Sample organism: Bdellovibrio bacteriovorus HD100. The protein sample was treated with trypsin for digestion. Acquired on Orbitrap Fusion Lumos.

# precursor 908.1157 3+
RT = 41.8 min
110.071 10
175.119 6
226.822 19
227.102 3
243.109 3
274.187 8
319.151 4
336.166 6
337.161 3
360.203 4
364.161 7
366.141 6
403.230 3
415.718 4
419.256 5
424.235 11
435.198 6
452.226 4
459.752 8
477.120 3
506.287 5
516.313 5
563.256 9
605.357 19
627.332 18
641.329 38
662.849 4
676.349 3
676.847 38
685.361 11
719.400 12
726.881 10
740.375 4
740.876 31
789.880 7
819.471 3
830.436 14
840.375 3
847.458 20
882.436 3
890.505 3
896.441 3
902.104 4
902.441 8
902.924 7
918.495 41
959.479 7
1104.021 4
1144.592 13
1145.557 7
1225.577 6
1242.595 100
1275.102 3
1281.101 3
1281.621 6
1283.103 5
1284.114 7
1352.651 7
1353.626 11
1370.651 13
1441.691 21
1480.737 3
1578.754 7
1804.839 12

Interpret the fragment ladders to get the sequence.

With m/z 908.1157 and charge 3+, the precursor has a neutral mass of 2721.325 Da.

y ladder as read from the C-terminus, with water plus a proton (19.018) as the base:
y1 175.119: +156.101 = R
y2 274.187: +99.068 = V
y3 403.230: +129.043 = E
y4 516.313: +113.083 = L/I
y(n) 830.436: +314.123 = possibly Q + W (order not shown)
y(n) 959.479: +129.043 = E
y(n) 1242.595: +283.116 = possibly P + W (order not shown)
y(n) 1370.651: +128.056 = Q
y(n) 1441.691: +71.040 = A
y(n) 1578.754: +137.063 = H
y(n) 1804.839: +226.085 = possibly E + P (order not shown)
Between the last y ion and the whole peptide (MH+): 917.49 = a gap, not read here

With a proton (1.007) as the starting point, the b ladder from the N-terminus reads:
b1 419.256: +418.249 = N with the terminal +304.21
b2 506.287: +87.031 = S
b3 605.357: +99.070 = V
b4 719.400: +114.043 = N
b5 847.458: +128.058 = Q
b6 918.495: +71.037 = A
b8 1144.592: +226.097 = possibly E + P (order not shown)
b(n) 1480.737: +336.145 = a gap, not read here

Result: (tmtpro)-NSVNQA(226.097 Da)HAQ(283.116 Da)E(314.123 Da)LEVR, incomplete where a mass is shown. Leu and Ile weigh the same, so both are written L.

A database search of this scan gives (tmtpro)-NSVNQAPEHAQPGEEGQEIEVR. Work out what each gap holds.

226.097 Da is PE, whose residues add up to 226.095.
283.116 Da is PGE, whose residues add up to 283.117.
314.123 Da is GQE, whose residues add up to 314.123.
The whole peptide comes to 2721.328 Da, against 2721.325 measured.

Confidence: 99%
What each peak is: 175.119 y1; 274.187 y2; 403.230 y3; 516.313 y4; 830.436 y7; 415.718 y7(2+); 959.479 y8; 1242.595 y11; 1370.651 y12; 1441.691 y13; 1578.754 y14; 789.880 y14(2+); 1804.839 y16; 902.924 y16(2+); 419.256 b1; 506.287 b2; 605.357 b3; 719.400 b4; 847.458 b5; 918.495 b6; 1144.592 b8; 641.329 b9(2+); 676.847 b10(2+); 1480.737 b11; 740.876 b11(2+); 882.436 b14(2+); 1104.021 b18(2+); 1225.577 y11-17; 1352.651 y12-18; 1353.626 y12-17; 890.505 a6; 902.104 precursor-18(3+); 902.441 precursor-17(3+); 227.102 internal PE; 243.109 internal NQ; 337.161 internal HAQ; 364.161 internal PEH; 435.198 internal APEH; 563.256 internal PEHAQ; 110.071 imm H